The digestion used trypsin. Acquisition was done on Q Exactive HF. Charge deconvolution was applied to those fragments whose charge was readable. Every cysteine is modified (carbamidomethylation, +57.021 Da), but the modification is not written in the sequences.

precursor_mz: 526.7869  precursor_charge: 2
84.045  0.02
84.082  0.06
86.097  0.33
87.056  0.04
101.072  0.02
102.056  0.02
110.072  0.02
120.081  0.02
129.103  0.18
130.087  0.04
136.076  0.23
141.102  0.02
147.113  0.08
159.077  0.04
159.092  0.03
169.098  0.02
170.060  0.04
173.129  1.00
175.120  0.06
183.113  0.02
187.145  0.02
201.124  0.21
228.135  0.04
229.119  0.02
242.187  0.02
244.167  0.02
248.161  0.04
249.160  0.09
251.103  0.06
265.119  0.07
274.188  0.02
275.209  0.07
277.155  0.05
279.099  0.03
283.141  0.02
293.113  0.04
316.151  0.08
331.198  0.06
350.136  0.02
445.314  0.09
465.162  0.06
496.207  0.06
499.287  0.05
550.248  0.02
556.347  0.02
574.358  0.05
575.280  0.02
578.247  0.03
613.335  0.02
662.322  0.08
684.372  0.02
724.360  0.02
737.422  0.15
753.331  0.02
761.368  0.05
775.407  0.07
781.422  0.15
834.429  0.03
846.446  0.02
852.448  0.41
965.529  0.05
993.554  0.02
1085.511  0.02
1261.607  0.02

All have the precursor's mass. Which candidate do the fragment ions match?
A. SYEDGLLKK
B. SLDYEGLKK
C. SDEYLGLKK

The answer is B. In terms of matched b and y ions, the counts are 4 for A, 9 for B and 4 for C.

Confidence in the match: very high
Explained peaks: 84.045 is immonium E-H2O; 84.082 is immonium K-NH3; 86.097 is immonium L/I; 102.056 is immonium E; 129.103 is y1-H2O; 130.087 is y1-NH3; 136.076 is immonium Y; 147.113 is y1; 173.129 is a2; 183.113 is b2-H2O; 201.124 is b2; 229.119 is int LD; 242.187 is int LK; 251.103 is int DY-CO; 265.119 is int YE-CO; 275.209 is y2; 279.099 is int DY; 293.113 is int YE; 316.151 is b3; 350.136 is int YEG; 445.314 is y4; 465.162 is int DYEG; 556.347 is y5-H2O; 574.358 is y5; 737.422 is y6; 852.448 is y7; 965.529 is y8